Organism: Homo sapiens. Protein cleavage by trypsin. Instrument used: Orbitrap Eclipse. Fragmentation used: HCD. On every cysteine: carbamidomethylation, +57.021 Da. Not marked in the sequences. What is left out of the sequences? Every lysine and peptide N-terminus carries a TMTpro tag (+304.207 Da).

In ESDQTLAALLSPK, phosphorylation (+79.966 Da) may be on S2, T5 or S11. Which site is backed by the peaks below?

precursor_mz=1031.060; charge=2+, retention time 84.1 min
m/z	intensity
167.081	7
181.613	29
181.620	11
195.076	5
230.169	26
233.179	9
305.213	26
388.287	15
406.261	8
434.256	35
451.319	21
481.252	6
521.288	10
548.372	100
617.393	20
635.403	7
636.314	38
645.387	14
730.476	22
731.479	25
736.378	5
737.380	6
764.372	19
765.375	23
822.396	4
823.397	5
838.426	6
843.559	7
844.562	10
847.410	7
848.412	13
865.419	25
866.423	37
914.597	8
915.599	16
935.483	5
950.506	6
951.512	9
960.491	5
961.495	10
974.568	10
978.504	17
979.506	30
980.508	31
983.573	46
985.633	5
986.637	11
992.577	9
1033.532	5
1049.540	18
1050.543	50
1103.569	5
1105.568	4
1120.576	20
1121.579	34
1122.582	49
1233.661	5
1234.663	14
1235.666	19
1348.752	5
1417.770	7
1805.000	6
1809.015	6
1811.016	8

With the modification on S11 there is a fit to b(5) at 865.419, b(7) at 1049.540 and b(8) at 1120.576; with it on T5 there is not. The fragment evidence, b(3) at 636.314, b(5) at 865.419 and b(8) at 1120.576, agrees with S11 but not with S2. The modification is placed on S11, which gives ESDQTLAALLS[+79.9663]PK.

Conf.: firm, 99%
Assigned peaks:
548.372 → y(2)
636.314 → b(3)
434.256 → b(1)
305.213 → whole tag
865.419 → b(5)
730.476 → y(4)-H3PO4
451.319 → y(1)
617.393 → y(3)-H3PO4
1120.576 → b(8)
764.372 → b(4)
1049.540 → b(7)
978.504 → b(6)
521.288 → b(2)
406.261 → a(1)
914.597 → y(6)-H3PO4
843.559 → y(5)-H3PO4
847.410 → b(5)-H2O
950.506 → a(6)
960.491 → b(6)-H2O
985.633 → y(7)-H3PO4
1233.661 → b(9)
736.378 → a(4)